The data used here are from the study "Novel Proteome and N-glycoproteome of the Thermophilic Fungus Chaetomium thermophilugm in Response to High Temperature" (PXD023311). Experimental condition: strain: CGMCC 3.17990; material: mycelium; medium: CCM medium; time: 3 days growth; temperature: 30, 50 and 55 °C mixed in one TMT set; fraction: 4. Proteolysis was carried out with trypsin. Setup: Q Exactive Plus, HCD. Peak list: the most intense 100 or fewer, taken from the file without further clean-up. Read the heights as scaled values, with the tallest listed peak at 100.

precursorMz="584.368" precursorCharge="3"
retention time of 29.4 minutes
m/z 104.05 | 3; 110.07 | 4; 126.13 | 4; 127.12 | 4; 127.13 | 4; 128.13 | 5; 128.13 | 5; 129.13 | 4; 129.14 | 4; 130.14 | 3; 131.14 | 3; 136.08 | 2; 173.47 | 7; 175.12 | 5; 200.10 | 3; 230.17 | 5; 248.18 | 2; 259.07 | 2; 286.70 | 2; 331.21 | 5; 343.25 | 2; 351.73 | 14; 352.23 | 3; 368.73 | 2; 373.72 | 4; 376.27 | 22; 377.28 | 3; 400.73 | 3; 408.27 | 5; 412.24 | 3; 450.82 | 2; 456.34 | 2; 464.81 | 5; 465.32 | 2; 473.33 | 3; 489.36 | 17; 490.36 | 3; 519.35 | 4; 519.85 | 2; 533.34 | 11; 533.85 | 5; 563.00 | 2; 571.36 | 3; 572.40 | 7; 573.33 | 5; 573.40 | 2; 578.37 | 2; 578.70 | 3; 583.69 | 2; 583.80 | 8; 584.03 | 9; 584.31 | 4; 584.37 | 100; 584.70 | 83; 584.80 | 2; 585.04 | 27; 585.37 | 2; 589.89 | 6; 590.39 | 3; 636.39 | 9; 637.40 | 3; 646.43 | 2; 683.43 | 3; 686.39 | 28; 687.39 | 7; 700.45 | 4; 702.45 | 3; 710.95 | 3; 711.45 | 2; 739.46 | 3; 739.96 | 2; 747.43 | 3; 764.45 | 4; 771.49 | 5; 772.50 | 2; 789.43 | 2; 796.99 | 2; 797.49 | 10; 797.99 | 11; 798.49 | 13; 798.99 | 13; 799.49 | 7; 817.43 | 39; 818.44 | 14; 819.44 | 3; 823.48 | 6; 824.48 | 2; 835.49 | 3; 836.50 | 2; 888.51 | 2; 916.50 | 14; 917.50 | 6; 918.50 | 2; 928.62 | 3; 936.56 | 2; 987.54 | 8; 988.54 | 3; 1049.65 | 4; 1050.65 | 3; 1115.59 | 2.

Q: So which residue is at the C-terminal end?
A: Arginine, R.

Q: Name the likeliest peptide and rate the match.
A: [TMT6plex]-K[TMT6plex]DLLHLLEGVR
Estimated confidence: confident, 99%
Competing matches: none

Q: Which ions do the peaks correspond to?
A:
110.07: Imm-H
126.13: tag reporter
127.12: tag reporter
127.13: tag reporter
128.13: tag reporter
128.13: tag reporter
129.13: tag reporter
129.14: tag reporter
130.14: tag reporter
131.14: tag reporter
175.12: y1
230.17: tag ion
331.21: y3
351.73: b2²⁺
352.23: b2²⁺ iso1
408.27: b3²⁺
412.24: y7²⁺
464.81: b4²⁺
465.32: b4²⁺ iso1
533.34: b5²⁺
533.85: b5²⁺ iso1
573.33: y5
578.37: precursor-H2O³⁺
578.70: precursor-NH3³⁺
584.37: precursor³⁺
584.70: precursor³⁺ iso1
585.04: precursor³⁺ iso2
585.37: precursor³⁺ iso3
589.89: b6²⁺
590.39: b6²⁺ iso1
646.43: b7²⁺
702.45: b2
710.95: b8²⁺
711.45: b8²⁺ iso1
739.46: b9²⁺
739.96: b9²⁺ iso1
823.48: y7
824.48: y7 iso1
928.62: b4
936.56: y8
1049.65: y9
1050.65: y9 iso1

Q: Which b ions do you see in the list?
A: b2, b3, b4, b5, b6, b7, b8 and b9.

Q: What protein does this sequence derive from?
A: Small conjugating protein ligase-like protein (CTHT_0057760, G0SCM5, Chaetomium thermophilum), residues 157 to 167.

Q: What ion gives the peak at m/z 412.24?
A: m/z 412.24 represents y7²⁺, namely the last 7 residues (HLLEGVR), charge 2+.